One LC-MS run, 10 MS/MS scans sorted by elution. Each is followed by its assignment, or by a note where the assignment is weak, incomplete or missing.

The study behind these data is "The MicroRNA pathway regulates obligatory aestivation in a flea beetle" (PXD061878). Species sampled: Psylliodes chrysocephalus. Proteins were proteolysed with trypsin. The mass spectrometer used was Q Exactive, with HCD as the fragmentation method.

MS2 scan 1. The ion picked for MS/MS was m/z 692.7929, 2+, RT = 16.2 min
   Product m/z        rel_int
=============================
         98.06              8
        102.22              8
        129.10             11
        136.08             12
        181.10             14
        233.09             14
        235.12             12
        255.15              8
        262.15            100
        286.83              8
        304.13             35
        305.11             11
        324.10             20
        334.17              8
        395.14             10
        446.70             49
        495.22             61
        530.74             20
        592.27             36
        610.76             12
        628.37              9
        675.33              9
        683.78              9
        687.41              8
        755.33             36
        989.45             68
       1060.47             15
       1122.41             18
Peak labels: 262.15 [y2 +SR], 592.27 [y6], 755.33 [y7 +Y], 446.70 [y8++ +H], 989.45 [y9 +P], 495.22 [y9++], 1060.47 [y10 +A], 530.74 [y10++], 610.76 [y11++ +C[Carbamidomethyl]], 324.10 [b2 +YC[Carbamidomethyl]], 395.14 [b3 +A], 683.78 [p-NH3++], 235.12 [int(PH)], 136.08 [imm(Y)]
Rank 1: YC[Carbamidomethyl]APHYGGTDSR with an M+1 precursor
ID confidence: confident, 99%

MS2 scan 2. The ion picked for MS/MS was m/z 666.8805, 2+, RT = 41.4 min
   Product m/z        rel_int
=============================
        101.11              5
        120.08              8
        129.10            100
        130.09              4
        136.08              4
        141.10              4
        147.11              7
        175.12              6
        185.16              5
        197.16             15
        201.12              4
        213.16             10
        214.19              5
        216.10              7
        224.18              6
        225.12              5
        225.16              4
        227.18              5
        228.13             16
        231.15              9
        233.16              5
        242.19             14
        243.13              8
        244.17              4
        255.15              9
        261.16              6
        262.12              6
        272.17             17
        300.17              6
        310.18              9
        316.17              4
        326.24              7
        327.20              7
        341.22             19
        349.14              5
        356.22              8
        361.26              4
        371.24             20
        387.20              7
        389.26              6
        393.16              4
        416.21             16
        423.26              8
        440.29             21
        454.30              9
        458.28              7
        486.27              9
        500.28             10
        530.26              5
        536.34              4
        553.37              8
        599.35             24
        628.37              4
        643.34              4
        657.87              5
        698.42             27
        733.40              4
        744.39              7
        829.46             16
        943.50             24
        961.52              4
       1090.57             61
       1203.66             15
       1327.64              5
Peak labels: 175.12 [y1 +R], 272.17 [y2 +P], 371.24 [y3 +V], 500.28 [y4 +E], 599.35 [y5 +V], 698.42 [y6 +V], 829.46 [y7 +M], 943.50 [y8 +N], 1090.57 [y9 +F], 1203.66 [y10 +I], 242.19 [b2 +KI], 389.26 [b3 +F], 733.40 [b6 +NMV], 961.52 [b8 +VE], 255.15 [y2-NH3], 224.18 [b2-H2O], 225.16 [b2-NH3], 486.27 [b4-NH3], 101.11 [a1], 214.19 [a2], 361.26 [a3], 657.87 [p-NH3++], 233.16 [int(IF-CO)], 261.16 [int(IF)], 262.12 [int(FN)], 393.16 [int(FNM)], 120.08 [imm(F)]
Rank 1: KIFNMVVEVPR with an M+1 precursor
ID confidence: confident, 99%

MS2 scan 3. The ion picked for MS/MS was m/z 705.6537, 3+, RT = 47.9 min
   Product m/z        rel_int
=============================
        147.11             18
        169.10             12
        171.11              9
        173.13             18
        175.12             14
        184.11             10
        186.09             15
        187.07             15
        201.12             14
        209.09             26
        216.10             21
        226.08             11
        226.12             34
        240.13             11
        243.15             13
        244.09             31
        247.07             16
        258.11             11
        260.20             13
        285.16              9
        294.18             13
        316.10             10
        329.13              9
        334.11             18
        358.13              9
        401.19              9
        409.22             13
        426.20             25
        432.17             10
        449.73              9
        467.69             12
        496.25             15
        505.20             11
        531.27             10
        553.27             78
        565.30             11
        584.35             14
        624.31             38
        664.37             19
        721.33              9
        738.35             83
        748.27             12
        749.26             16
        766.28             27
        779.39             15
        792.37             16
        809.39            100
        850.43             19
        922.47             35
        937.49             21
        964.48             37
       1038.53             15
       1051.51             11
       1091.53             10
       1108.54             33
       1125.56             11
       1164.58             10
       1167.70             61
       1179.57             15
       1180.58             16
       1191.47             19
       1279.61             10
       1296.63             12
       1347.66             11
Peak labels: 175.12 [y1 +R], 409.22 [y3 +FS], 496.25 [y4 +S], 553.27 [y5 +G], 624.31 [y6 +A], 738.35 [y7 +N], 809.39 [y8 +A], 922.47 [y9 +I], 1051.51 [y10 +E], 1108.54 [y11 +G], 1179.57 [y12 +A], 1347.66 [y14 +PA], 244.09 [b2 +NE], 358.13 [b4 +GG], 505.20 [b5 +F], 766.28 [b7 +TC[Carbamidomethyl]], 1191.47 [b12], 721.33 [y7-NH3], 792.37 [y8-NH3], 226.08 [b2-H2O], 748.27 [b7-H2O], 749.26 [b7-NH3], 216.10 [a2], 169.10 [int(PA)], 186.09 [int(AN)], 187.07 [int(EG)], 240.13 [int(PAA)], 258.11 [int(AGE)], 329.13 [int(C[Carbamidomethyl]PA)], 426.20 [int(PAAGE)], 1180.58 [y12 13C]
Rank 1: NEGGFTC[Carbamidomethyl]PAAGEIANAGSFSR with an M+2 precursor
ID confidence: confident, 99%

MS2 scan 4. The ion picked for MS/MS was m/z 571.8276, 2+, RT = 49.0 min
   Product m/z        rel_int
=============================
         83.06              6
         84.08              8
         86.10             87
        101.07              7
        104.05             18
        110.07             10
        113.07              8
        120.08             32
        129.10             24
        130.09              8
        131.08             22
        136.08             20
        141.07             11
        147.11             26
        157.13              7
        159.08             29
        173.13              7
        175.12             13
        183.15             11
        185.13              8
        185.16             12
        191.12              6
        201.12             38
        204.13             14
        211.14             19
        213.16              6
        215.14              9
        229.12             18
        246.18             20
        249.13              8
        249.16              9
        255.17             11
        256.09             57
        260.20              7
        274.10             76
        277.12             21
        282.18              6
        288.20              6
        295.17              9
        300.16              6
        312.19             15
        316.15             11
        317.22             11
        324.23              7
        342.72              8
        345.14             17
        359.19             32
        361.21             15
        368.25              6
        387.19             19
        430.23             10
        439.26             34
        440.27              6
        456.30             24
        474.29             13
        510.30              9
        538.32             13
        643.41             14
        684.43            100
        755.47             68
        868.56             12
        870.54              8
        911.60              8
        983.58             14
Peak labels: 147.11 [y1 +K], 246.18 [y2 +V], 361.21 [y3 +D], 474.29 [y4 +L], 684.43 [y6 +PL], 342.72 [y6++], 755.47 [y7 +A], 868.56 [y8 +I], 983.58 [y9 +D], 159.08 [b2 +AS], 274.10 [b3 +D], 387.19 [b4 +I], 129.10 [y1-H2O], 130.09 [y1-NH3], 141.07 [b2-H2O], 256.09 [b3-H2O], 131.08 [a2], 359.19 [a4], 157.13 [int(IA-CO)], 183.15 [int(PL-CO)], 185.13 [int(IA)], 201.12 [int(DI-CO)], 211.14 [int(PL)], 229.12 [int(DI)], 282.18 [int(IAP)], 300.16 [int(DIA)], 316.15 [int(SDI)], 324.23 [int(PLL)], 439.26 [int(PLLD)], 538.32 [int(PLLDV)], 84.08 [imm(K-NH3)], 86.10 [imm(L/I)]
Rank 1: ASDIAPLLDVK with an M+1 precursor
ID confidence: confident, 99%

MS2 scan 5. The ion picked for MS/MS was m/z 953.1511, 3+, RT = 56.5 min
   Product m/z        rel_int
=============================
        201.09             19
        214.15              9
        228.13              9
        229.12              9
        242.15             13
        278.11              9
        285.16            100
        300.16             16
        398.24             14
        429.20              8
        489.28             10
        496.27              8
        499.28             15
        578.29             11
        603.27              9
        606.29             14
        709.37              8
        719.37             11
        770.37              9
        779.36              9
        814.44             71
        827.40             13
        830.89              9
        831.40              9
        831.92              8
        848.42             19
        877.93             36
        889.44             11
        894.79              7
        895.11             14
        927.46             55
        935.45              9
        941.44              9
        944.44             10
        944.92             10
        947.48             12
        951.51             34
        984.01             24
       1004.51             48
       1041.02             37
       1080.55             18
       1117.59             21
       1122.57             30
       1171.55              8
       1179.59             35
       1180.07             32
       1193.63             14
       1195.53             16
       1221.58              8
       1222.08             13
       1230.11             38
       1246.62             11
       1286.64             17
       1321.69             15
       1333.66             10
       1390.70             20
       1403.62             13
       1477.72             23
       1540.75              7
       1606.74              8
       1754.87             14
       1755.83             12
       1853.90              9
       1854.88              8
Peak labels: 489.28 [y4], 814.44 [y7 +PEV], 951.51 [y8 +H], 1080.55 [y9 +E], 1193.63 [y10 +L], 1321.69 [y11 +Q], 770.37 [y13++ +SM], 827.40 [y14++ +N], 1754.87 [y15 +T], 877.93 [y15++], 1853.90 [y16 +V], 927.46 [y16++], 984.01 [y17++ +I], 1041.02 [y18++ +N], 1122.57 [y19++ +Y], 1179.59 [y20++ +N], 1230.11 [y21++ +T], 1286.64 [y22++ +L], 285.16 [b3 +GVQ], 398.24 [b4 +L], 499.28 [b5 +T], 1221.58 [y21-NH3++], 214.15 [int(QL-CO)], 228.13 [int(VQ)], 229.12 [int(EV)], 242.15 [int(QL)], 278.11 [int(NY)], 1222.08 [y21-NH3++ 13C]
Rank 1: GVQLTNYNIVTNSMQLEHPEVQVSR with an M+1 precursor
ID confidence: confident, 99%

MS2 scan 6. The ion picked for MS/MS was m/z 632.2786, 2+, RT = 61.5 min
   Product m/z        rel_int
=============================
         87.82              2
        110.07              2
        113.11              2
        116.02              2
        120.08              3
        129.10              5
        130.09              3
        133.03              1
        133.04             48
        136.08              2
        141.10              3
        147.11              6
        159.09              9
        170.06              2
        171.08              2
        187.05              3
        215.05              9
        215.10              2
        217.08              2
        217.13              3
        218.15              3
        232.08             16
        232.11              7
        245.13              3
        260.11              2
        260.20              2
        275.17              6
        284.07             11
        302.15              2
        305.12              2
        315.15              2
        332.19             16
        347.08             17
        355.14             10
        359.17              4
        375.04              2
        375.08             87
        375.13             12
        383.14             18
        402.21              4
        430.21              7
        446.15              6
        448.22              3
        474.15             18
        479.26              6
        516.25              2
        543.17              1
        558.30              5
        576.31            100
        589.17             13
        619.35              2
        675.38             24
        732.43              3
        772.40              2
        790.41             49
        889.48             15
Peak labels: 147.11 [y1 +K], 218.15 [y2 +A], 275.17 [y3 +G], 332.19 [y4 +G], 479.26 [y5 +F], 576.31 [y6 +P], 675.38 [y7 +V], 790.41 [y8 +D], 889.48 [y9 +V], 215.05 [b2 +C[Pyro-carbamidomethyl]A], 375.08 [b3 +C[Carbamidomethyl]], 474.15 [b4 +V], 589.17 [b5 +D], 129.10 [y1-H2O], 130.09 [y1-NH3], 772.40 [y8-H2O], 516.25 [y10-H2O++], 116.02 [a1], 187.05 [a2], 347.08 [a3], 446.15 [a4], 215.10 [int(VD)], 217.13 [int(PF-CO)], 232.08 [int(AC[Carbamidomethyl])], 232.11 [int(C[Carbamidomethyl]V-CO)], 245.13 [int(PF)], 260.11 [int(C[Carbamidomethyl]V)], 302.15 [int(PFG)], 359.17 [int(PFGG)], 375.13 [int(C[Carbamidomethyl]VD)], 430.21 [int(PFGGA)], 120.08 [imm(F)], 133.04 [imm(C(cam))]
Rank 1: C[Pyro-carbamidomethyl]AC[Carbamidomethyl]VDVPFGGAK
ID confidence: likely, 75%
Not ruled out: none of these - unlikely, 25%

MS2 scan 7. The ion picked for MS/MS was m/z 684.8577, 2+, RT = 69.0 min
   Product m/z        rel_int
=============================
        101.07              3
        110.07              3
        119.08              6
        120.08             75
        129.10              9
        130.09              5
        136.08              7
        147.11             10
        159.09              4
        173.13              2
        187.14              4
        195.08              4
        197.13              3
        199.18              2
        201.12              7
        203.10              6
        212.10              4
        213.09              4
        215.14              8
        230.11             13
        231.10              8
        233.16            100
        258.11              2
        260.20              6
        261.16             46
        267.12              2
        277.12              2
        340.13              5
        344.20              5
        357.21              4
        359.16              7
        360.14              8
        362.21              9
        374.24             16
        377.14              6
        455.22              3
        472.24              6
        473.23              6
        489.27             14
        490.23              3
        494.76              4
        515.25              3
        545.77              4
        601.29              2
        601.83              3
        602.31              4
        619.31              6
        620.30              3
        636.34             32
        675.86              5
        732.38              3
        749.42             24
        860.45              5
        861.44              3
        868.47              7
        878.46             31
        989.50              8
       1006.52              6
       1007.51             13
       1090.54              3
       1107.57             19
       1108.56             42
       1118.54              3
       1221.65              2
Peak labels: 147.11 [y1 +K], 260.20 [y2 +L], 374.24 [y3 +N], 489.27 [y4 +D], 636.34 [y5 +F], 749.42 [y6 +I], 878.46 [y7 +E], 1007.51 [y8 +Q[Deamidated]], 1108.56 [y9 +T], 261.16 [b2 +FL], 362.21 [b3 +T], 620.30 [b5 +Q[Deamidated]E], 129.10 [y1-H2O], 130.09 [y1-NH3], 357.21 [y3-NH3], 472.24 [y4-NH3], 619.31 [y5-NH3], 860.45 [y7-H2O], 861.44 [y7-NH3], 989.50 [y8-H2O], 1090.54 [y9-H2O], 545.77 [y9-H2O++], 602.31 [y10-H2O++], 344.20 [b3-H2O], 233.16 [a2], 675.86 [p-H2O++], 187.14 [int(LT-CO)], 197.13 [int(LT-H2O)], 203.10 [int(TQ[Deamidated]-CO)], 213.09 [int(TQ[Deamidated]-H2O)], 215.14 [int(LT)], 231.10 [int(TQ[Deamidated])], 360.14 [int(TQ[Deamidated]E)], 377.14 [int(FDN)], 120.08 [imm(F)]
Rank 1: FLTQ[Deamidated]EIFDNLK
ID confidence: confident, 98%

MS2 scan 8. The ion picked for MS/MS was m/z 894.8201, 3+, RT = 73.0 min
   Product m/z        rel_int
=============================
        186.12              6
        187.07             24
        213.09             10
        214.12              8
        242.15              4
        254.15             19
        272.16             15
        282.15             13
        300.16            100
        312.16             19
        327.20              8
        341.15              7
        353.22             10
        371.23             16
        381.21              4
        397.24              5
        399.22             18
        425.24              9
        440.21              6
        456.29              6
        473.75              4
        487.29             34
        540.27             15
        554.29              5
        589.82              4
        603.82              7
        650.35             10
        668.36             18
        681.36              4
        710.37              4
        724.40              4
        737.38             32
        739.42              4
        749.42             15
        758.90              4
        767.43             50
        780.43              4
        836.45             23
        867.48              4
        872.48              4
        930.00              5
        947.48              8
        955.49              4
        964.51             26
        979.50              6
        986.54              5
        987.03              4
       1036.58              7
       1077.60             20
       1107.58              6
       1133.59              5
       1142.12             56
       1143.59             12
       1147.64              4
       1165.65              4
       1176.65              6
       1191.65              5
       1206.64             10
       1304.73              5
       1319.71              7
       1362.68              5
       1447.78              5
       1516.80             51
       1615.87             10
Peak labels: 487.29 [y5], 650.35 [y6 +Y], 737.38 [y7 +S], 836.45 [y8 +V], 964.51 [y9 +Q], 1077.60 [y10 +I], 1176.65 [y11 +V], 1304.73 [y12 +Q], 1516.80 [y14 +PD], 758.90 [y14++], 1615.87 [y15 +V], 872.48 [y16++ +K], 930.00 [y17++ +D], 986.54 [y18++ +I], 1142.12 [y21++ +PDV], 1191.65 [y22++ +V], 187.07 [b2 +EG], 300.16 [b3 +I], 399.22 [b4 +V], 710.37 [b7 +PDV], 1165.65 [b11], 947.48 [y9-NH3], 473.75 [y9-H2O++], 282.15 [b3-H2O], 381.21 [b4-H2O], 1147.64 [b11-H2O], 272.16 [a3], 371.23 [a4], 213.09 [int(PD)], 242.15 [int(IQ)], 312.16 [int(VPD)], 341.15 [int(PDQ)], 425.24 [int(IVPD)], 456.29 [int(VIDK)], 540.27 [int(PDVID)], 668.36 [int(PDVIDK)], 681.36 [int(PDQVIQ)]
Rank 1: EGIVPDVIDKVPDQVIQVSYPSGVK with an M+1 precursor
ID confidence: confident, 99%

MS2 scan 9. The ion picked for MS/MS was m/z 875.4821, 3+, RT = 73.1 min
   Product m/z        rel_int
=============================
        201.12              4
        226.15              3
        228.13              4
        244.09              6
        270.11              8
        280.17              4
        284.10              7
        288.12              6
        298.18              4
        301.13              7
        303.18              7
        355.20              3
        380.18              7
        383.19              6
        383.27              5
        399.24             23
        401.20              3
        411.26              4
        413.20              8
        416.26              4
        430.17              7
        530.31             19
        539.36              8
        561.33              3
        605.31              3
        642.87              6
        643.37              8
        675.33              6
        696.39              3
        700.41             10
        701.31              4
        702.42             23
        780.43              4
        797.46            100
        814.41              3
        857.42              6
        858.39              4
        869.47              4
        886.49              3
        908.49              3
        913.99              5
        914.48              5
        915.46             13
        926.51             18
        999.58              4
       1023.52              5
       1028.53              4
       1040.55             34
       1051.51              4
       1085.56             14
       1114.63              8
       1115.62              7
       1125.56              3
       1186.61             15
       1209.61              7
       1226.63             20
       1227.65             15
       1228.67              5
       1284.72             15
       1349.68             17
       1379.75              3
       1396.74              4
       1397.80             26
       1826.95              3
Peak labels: 303.18 [y2 +QR], 416.26 [y3 +I], 530.31 [y4 +N], 700.41 [y6 +GI], 797.46 [y7 +P], 399.24 [y7++], 926.51 [y8 +E], 1040.55 [y9 +N], 1226.63 [y10 +W], 1396.74 [y12 +GL], 869.47 [y15++ +IDL], 226.15 [b2 +KP], 539.36 [b5 +TVL], 702.42 [b6 +Y], 886.49 [b8 +PS], 999.58 [b9 +I], 1114.63 [b10 +D], 1284.72 [b12 +LG], 642.87 [b12++], 1397.80 [b13 +L], 1826.95 [b16 +WNE], 913.99 [b16++], 780.43 [y7-NH3], 908.49 [y8-H2O], 1023.52 [y9-NH3], 1209.61 [y10-NH3], 605.31 [y10-NH3++], 201.12 [int(TV)], 228.13 [int(IN)], 244.09 [int(NE)], 280.17 [int(PTV-H2O)], 298.18 [int(PTV)], 301.13 [int(WN)], 411.26 [int(PTVL)], 413.20 [int(PSID)], 430.17 [int(WNE)], 643.37 [b12++ 13C]
Rank 1: KPTVLYPSIDLGLWNEPGINIQR with an M+1 precursor
ID confidence: confident, 99%

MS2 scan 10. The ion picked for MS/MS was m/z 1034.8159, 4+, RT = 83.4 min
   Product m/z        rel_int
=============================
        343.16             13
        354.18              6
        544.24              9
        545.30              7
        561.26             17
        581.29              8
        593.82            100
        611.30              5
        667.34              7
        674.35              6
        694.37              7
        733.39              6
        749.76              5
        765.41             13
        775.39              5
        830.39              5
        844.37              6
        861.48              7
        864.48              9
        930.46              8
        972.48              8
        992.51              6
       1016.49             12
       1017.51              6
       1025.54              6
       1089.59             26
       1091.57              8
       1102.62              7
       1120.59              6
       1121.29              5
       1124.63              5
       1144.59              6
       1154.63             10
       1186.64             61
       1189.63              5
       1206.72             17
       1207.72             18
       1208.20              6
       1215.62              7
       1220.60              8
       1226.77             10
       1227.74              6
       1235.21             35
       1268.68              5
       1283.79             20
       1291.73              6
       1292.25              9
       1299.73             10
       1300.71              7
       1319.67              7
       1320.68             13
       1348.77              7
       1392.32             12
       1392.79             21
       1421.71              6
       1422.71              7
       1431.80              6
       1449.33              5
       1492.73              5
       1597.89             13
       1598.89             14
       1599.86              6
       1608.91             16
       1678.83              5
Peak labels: 581.29 [y5], 694.37 [y6 +I], 765.41 [y7 +A], 864.48 [y8 +V], 1089.59 [y10 +PQ], 545.30 [y10++], 1186.64 [y11 +P], 593.82 [y11++], 1299.73 [y12 +L], 1608.91 [y15 +PVI], 1206.72 [y23++], 1235.21 [y24++ +G], 1392.79 [y27++ +SN[Deamidated]I], 1449.33 [y28++ +I], 1154.63 [y34+++], 1268.68 [y37+++ +NDL], 561.26 [b5], 674.35 [b6 +L], 775.39 [b7 +T], 544.24 [b5-NH3], 972.48 [b10-H2O], 1220.60 [b12-H2O], 1421.71 [b14-NH3], 343.16 [int(IND)], 1422.71 [b14-NH3 13C]
Rank 1: FAINDLTGGTFTISN[Deamidated]IGPIGGTHLKPVILPPQVAIFAMGR with an M+1 precursor
ID confidence: probable, 85%
Not ruled out: none of these - unlikely, 15%